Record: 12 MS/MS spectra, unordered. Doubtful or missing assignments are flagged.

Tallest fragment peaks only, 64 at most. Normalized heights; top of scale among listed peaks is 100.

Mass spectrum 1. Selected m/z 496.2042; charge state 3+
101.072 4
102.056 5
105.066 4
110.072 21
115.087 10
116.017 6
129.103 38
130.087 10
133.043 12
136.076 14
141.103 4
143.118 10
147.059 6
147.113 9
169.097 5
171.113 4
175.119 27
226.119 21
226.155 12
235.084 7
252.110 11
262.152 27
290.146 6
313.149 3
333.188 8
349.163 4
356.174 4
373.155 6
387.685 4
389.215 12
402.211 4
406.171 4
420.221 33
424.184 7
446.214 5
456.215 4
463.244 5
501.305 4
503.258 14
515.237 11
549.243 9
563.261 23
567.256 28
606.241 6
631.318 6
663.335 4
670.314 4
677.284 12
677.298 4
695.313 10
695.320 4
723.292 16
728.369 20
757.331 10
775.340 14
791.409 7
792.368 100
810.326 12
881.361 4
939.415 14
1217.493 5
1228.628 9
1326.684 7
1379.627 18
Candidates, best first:
1. NHPPC[Carbamidomethyl]ASC[Carbamidomethyl]C[Propionamide]VDR (highly likely)
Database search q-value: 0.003 | Source protein: Palmitoyltransferase (Tb11.02.4090, Q385E7) | Protein's organism: Trypanosoma brucei | Observed mass: 1485.591 Da
Peak identities: 110.072 Imm-H, 133.043 Imm-C(cam), 175.119 y1, 235.084 b2-17, 252.110 b2, 290.146 y2, 349.163 b3, 389.215 y3, 446.214 b4, 563.261 y4, 606.241 b5, 677.284 b6, 723.292 y5, 810.326 y6, 881.361 y7, 1217.493 y10-18

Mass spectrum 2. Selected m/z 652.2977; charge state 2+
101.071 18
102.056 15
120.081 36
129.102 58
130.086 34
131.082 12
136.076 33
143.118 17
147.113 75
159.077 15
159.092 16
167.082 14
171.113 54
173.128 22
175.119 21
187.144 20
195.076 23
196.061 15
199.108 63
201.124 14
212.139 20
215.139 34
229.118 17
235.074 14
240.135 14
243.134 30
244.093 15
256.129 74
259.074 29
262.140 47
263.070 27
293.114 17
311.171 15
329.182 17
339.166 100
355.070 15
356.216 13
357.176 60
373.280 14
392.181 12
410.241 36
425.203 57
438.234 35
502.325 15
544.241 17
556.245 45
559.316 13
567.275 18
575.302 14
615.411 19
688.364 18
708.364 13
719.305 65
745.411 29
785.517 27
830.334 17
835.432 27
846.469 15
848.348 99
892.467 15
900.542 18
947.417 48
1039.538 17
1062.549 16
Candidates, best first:
1. [Formyl]-GLGTVEYMYDK (highly likely)
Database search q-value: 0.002 | Source protein: Acetyl-CoA carboxylase, putative (Tb08.10K10.720, Q57YR7) | Protein's organism: Trypanosoma brucei | Observed mass: 1302.581 Da
Peak identities: 102.056 Imm-E, 129.102 y1-18, 130.086 y1-17, 131.082 internal GT-28, 136.076 Imm-Y, 147.113 y1, 159.077 internal GT, 171.113 a2, 173.128 internal TV-28, 199.108 b2, 201.124 internal TV, 229.118 internal VE, 256.129 b3, 262.140 y2, 293.114 internal EY, 329.182 a4, 339.166 b4-18, 357.176 b4, 392.181 internal VEY, 425.203 y3, 438.234 b5-18, 544.241 y9-18^2, 556.245 y4, 567.275 b6-18, 719.305 y5, 830.334 y6-18, 848.348 y6, 947.417 y7

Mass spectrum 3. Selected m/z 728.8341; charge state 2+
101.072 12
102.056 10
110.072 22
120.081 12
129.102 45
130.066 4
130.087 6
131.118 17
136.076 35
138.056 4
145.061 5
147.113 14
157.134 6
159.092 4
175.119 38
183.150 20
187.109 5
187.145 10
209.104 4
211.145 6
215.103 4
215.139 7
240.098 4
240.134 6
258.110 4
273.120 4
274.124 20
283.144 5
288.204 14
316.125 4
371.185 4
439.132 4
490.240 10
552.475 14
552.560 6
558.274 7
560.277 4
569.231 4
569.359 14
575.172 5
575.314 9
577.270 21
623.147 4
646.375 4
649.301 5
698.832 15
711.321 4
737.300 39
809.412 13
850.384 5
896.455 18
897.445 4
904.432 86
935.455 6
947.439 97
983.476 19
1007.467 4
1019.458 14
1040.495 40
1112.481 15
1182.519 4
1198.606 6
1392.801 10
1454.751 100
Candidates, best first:
1. SGGNTGSSSFEASLR (highly likely)
Observed mass: 1455.654 Da
Peak identities: 102.056 Imm-E, 120.081 Imm-F, 145.061 b2, 175.119 y1, 288.204 y2, 316.125 b4, 575.314 y5, 809.412 y7, 896.455 y8, 983.476 y9, 1040.495 y10

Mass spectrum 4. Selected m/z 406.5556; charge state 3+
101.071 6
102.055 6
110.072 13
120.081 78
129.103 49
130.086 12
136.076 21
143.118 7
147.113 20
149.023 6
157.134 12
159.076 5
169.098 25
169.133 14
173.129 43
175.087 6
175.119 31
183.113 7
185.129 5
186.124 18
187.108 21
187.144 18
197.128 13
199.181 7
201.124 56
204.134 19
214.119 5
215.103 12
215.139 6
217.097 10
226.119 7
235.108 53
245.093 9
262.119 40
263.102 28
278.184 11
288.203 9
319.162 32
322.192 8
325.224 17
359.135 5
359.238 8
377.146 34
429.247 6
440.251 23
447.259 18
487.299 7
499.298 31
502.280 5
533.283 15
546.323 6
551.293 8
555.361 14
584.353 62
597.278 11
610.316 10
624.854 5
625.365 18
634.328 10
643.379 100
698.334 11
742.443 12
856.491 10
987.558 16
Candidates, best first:
1. VDFNVPVKN[Deamidated]GK (almost certain)
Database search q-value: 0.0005 | Source protein: Phosphoglycerate kinase, glycosomal (P07378) | Protein's organism: Trypanosoma brucei | Observed mass: 1216.645 Da
Peak identities: 120.081 Imm-F, 129.103 y1-18, 130.086 y1-17, 147.113 y1, 186.124 y2-18, 187.108 a2, 204.134 y2, 215.103 b2, 319.162 y3, 322.192 y6^2, 325.224 internal PVK, 377.146 internal DFN, 429.247 y4-18, 440.251 internal PVKN[Deamidated], 447.259 y4, 502.280 y9^2, 546.323 y5, 643.379 y6, 742.443 y7, 856.491 y8

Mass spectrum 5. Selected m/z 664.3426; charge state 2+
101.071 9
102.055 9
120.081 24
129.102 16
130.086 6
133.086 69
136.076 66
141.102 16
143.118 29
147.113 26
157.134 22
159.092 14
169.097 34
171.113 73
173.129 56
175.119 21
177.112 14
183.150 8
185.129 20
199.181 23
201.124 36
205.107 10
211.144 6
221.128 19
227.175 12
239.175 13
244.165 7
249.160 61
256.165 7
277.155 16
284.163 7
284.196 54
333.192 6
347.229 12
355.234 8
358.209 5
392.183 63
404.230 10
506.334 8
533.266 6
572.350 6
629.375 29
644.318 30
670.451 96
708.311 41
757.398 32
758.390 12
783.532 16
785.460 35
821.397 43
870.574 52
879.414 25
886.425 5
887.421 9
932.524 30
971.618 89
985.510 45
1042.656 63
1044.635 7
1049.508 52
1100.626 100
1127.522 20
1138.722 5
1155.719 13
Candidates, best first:
1. LYDIIAM[Oxidation]WER with an M+2 precursor (more likely than not)
2. LYDIIAMW[Oxidation]ER with an M+2 precursor (less likely)
These differ only in where the modification sits.
Source protein: Glycerol-3-phosphate dehydrogenase (Tb11.02.5280, Q384S7) | Protein's organism: Trypanosoma brucei | Observed mass: 1326.671 Da (M+2 peak)
Peak identities for the first candidate: 102.055 Imm-E, 136.076 Imm-Y, 159.092 Imm-W, 175.119 y1, 249.160 a2, 277.155 b2, 392.183 b3, 644.318 y5-64, 708.311 y5, 757.398 y6-64, 821.397 y6, 985.510 y8-64, 1049.508 y8

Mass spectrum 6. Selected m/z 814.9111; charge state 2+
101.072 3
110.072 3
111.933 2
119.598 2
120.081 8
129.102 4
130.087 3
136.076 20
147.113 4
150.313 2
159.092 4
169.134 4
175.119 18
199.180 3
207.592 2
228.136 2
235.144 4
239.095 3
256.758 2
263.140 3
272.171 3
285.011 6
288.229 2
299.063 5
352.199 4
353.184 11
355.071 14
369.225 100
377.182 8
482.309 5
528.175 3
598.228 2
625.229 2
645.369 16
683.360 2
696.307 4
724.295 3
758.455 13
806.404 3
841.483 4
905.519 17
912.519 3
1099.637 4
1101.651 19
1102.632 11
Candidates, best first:
1. VYNC[Trioxidation]PVFIYIPPR (highly likely)
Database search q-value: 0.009 | Source protein: Acetyl-CoA carboxylase, putative (Tb08.10K10.720, Q57YR7) | Protein's organism: Trypanosoma brucei | Observed mass: 1627.808 Da
Peak identities: 120.081 Imm-F, 136.076 Imm-Y, 175.119 y1, 235.144 a2, 263.140 b2, 272.171 y2, 352.199 y3-17, 369.225 y3, 377.182 b3, 482.309 y4, 528.175 b4, 625.229 b5, 645.369 y5, 696.307 a6, 724.295 b6, 758.455 y6, 806.404 precursor-17^2, 905.519 y7, 1101.651 y9

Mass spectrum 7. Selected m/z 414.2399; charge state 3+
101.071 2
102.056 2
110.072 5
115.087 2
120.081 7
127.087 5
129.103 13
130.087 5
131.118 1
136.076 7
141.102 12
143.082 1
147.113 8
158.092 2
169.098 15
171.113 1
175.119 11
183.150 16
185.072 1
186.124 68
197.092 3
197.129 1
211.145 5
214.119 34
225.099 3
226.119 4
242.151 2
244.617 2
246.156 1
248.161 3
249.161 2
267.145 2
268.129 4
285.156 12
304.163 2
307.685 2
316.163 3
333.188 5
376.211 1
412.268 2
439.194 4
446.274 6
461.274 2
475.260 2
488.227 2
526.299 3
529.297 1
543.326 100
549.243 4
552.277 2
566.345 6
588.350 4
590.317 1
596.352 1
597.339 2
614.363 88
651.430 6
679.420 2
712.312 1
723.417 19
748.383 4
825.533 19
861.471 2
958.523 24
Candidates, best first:
1. APIPLNEKETK with an M+1 precursor (more likely than not)
Observed mass: 1239.698 Da (M+1 peak)
Peak identities: 102.056 Imm-E, 129.103 y1-18, 130.087 y1-17, 141.102 a2, 147.113 y1, 169.098 b2, 248.161 y2, 588.350 b6-18, 748.383 y6, 861.471 y7, 958.523 y8

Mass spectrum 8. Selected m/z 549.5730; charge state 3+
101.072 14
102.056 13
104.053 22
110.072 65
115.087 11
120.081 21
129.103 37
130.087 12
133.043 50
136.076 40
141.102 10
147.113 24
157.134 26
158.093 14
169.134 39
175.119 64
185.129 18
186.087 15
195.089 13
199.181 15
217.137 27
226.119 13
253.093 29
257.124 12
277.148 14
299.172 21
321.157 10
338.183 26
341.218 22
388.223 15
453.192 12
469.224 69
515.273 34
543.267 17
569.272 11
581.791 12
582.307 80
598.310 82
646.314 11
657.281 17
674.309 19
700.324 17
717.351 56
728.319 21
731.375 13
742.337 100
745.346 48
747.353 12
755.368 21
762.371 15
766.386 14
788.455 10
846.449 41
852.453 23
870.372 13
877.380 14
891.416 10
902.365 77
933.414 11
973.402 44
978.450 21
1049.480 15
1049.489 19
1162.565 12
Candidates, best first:
1. HGK[Carbamidomethyl]YMAC[Carbamidomethyl]C[Carbamidomethyl]LMYR (about even)
2. H[Carbamidomethyl]GKYMAC[Carbamidomethyl]C[Carbamidomethyl]LMYR (less likely)
3. [Carbamidomethyl]-HGKYMAC[Carbamidomethyl]C[Carbamidomethyl]LMYR (less likely)
These differ only in where the modification sits.
Observed mass: 1645.697 Da
Peak identities for the first candidate: 104.053 Imm-M, 110.072 Imm-H, 133.043 Imm-C(cam), 136.076 Imm-Y, 158.093 y1-17, 175.119 y1, 195.089 b2, 321.157 y2-17, 338.183 y2, 453.192 b7^2, 469.224 y3, 515.273 a4, 543.267 b4, 582.307 y4, 646.314 a5, 657.281 b5-17, 674.309 b5, 717.351 a6, 728.319 b6-17, 742.337 y5, 745.346 b6, 902.365 y6, 973.402 y7

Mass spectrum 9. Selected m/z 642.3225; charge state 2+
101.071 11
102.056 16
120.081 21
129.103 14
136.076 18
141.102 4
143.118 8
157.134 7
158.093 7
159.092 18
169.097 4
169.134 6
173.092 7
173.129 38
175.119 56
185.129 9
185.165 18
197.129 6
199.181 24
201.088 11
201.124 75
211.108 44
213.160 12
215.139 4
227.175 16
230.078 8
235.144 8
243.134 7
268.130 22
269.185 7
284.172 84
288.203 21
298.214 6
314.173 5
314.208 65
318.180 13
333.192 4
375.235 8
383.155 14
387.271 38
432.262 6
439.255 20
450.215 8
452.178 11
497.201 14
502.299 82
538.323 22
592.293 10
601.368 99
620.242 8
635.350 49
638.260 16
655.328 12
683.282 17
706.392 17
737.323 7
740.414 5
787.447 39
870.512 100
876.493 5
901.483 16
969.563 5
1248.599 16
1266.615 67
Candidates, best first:
1. LN[Ammonia-loss]GDNWVDVLR (more likely than not)
Observed mass: 1282.630 Da
Peak identities: 158.093 y1-17, 159.092 Imm-W, 175.119 y1, 211.108 b2, 268.130 b3, 288.203 y2, 314.173 internal VDV, 383.155 b4, 387.271 y3, 497.201 b5, 502.299 y4, 601.368 y5, 683.282 b6, 787.447 y6, 901.483 y7

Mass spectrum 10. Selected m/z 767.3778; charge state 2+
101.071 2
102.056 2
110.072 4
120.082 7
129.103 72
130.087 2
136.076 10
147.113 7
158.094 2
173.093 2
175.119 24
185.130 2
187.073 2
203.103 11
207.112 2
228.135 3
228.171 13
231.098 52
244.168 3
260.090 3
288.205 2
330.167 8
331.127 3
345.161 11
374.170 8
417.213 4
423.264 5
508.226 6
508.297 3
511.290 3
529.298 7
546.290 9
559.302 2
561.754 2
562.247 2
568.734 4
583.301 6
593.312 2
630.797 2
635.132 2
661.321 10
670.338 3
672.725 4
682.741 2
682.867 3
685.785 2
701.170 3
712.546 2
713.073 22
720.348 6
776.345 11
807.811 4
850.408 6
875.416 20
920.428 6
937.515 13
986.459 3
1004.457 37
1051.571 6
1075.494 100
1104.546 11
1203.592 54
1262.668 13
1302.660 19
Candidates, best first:
1. TEVKAEVDDEIER with an M+1 precursor (almost certain)
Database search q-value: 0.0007 | Source protein: 4E-interacting protein (Tb09.211.2380, Q38DR9) | Protein's organism: Trypanosoma brucei | Observed mass: 1532.741 Da (M+1 peak)
Peak identities: 102.056 Imm-E, 158.094 y1-17, 175.119 y1, 203.103 a2, 228.171 internal VK, 231.098 b2, 330.167 b3, 511.290 b5-18, 529.298 b5, 546.290 y4, 661.321 y5, 776.345 y6, 875.416 y7, 986.459 y8-18, 1004.457 y8, 1075.494 y9, 1203.592 y10, 1302.660 y11

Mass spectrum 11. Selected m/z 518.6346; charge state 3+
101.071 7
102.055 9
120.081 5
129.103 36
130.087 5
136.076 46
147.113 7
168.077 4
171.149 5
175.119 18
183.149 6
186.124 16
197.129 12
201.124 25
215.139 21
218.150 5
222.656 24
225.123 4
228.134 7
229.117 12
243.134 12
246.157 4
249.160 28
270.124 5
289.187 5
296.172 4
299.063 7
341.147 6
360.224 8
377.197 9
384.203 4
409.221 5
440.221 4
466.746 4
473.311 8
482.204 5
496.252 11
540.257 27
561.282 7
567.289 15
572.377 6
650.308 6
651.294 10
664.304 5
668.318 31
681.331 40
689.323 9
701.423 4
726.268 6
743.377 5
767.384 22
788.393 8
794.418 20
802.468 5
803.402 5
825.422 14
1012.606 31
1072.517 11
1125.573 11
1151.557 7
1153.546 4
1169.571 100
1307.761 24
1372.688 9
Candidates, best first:
1. VEQGKPLTEVIAAAK (more likely than not)
Observed mass: 1552.882 Da
Peak identities: 101.071 Imm-Q, 102.055 Imm-E, 129.103 y1-18, 130.087 y1-17, 147.113 y1, 201.124 a2, 218.150 y2, 229.117 b2, 289.187 y3, 360.224 y4, 473.311 y5, 572.377 y6, 701.423 y7, 802.468 y8, 1012.606 y10, 1307.761 y13-18

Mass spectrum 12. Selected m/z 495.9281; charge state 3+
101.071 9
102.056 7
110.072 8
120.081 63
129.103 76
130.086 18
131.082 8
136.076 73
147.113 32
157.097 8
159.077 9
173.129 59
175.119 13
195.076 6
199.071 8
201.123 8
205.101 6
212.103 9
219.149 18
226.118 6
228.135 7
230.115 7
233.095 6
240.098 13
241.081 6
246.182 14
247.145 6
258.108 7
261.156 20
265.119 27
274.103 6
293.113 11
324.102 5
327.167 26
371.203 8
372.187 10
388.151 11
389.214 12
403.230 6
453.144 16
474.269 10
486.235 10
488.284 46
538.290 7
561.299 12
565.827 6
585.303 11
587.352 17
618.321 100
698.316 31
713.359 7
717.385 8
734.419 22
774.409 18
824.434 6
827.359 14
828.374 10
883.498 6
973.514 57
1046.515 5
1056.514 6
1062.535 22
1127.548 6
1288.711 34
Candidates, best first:
1. ASFVQQAQQHNVK with an M+1 precursor (about even)
Observed mass: 1484.762 Da (M+1 peak)
Peak identities: 101.071 Imm-Q, 110.072 Imm-H, 120.081 Imm-F, 129.103 y1-18, 130.086 y1-17, 131.082 a2, 147.113 y1, 159.077 b2, 246.182 y2, 824.434 y7

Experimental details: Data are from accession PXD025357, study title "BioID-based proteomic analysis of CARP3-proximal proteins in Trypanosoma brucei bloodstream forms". The sample was sourced from Trypanosoma brucei. The protease used was trypsin. Instrument = Q Exactive. Fragment peaks have been charge-reduced to 1+ wherever their charge could be determined.